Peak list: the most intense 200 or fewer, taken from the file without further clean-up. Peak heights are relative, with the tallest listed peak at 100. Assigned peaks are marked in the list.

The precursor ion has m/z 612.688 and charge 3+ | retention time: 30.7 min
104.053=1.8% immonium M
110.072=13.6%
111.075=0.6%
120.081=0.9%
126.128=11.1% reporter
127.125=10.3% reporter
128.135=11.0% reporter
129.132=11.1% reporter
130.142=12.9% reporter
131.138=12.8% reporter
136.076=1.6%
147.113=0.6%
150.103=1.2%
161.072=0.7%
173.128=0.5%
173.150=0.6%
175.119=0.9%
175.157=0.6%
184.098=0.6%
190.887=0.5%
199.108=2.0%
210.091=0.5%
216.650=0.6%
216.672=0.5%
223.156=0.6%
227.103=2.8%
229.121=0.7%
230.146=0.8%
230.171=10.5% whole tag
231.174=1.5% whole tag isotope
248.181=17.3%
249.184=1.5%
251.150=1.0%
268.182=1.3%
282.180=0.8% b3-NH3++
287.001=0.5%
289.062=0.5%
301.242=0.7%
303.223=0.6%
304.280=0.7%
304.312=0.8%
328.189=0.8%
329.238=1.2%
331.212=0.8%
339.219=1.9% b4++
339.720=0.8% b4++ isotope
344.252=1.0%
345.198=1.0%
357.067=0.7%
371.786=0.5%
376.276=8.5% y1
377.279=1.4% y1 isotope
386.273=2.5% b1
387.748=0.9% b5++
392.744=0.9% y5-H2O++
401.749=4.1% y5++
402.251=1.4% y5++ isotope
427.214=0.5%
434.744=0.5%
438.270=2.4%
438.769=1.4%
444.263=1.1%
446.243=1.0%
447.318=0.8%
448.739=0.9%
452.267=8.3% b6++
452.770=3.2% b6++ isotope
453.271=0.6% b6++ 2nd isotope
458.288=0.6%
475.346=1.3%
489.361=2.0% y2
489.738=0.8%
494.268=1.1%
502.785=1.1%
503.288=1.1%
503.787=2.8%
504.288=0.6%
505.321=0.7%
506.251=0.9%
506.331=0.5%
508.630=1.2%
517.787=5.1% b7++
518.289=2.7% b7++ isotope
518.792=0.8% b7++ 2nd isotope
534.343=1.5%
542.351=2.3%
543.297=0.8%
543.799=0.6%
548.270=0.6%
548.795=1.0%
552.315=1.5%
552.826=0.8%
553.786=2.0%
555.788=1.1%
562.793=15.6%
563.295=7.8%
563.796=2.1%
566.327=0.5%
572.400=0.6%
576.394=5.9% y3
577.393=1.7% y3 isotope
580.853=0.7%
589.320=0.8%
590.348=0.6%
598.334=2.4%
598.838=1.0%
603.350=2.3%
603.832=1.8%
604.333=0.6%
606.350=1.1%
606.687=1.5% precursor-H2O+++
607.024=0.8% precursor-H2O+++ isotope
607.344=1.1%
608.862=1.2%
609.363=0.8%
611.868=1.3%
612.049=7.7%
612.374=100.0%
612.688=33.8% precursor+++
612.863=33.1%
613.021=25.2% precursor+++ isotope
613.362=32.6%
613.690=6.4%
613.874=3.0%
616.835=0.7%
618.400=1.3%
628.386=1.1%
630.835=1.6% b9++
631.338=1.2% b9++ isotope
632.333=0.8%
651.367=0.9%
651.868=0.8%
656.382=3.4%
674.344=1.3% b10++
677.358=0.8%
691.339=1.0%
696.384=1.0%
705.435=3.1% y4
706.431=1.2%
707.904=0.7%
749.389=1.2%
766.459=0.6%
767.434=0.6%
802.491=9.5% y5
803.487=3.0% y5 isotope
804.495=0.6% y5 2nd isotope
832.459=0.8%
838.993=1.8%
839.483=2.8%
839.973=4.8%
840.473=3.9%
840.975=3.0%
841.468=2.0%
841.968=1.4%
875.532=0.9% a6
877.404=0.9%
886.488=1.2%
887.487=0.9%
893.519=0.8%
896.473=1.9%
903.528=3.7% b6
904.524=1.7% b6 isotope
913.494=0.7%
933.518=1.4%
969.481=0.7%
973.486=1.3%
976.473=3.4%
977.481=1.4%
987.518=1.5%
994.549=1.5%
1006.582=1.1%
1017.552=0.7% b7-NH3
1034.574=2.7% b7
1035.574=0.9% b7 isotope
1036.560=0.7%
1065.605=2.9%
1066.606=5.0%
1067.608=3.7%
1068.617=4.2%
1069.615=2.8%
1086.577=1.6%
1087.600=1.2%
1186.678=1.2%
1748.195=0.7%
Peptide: (+229.16)-RPPPPEMPESLK(+229.16) (prob. 0.99)
Formula: C77[13C]8H140N18[15N]2O22S; Theoretical neutral mass: 1835.0381 Da; Share of listed intensity explained: 36%; From protein: Solute carrier family 25 member 3 (Slc25a3, P16036); Protein positions: 338-349; Organism: Rattus norvegicus; Measured neutral mass: 1835.042 Da; Termini: one end was not made by the enzyme; Stretches of unproven order: none

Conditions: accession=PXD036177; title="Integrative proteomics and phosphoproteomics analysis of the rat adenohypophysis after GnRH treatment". This sample is of Rattus norvegicus origin. Digestion protease: trypsin. How were the spectra acquired? On Q Exactive HF, using HCD.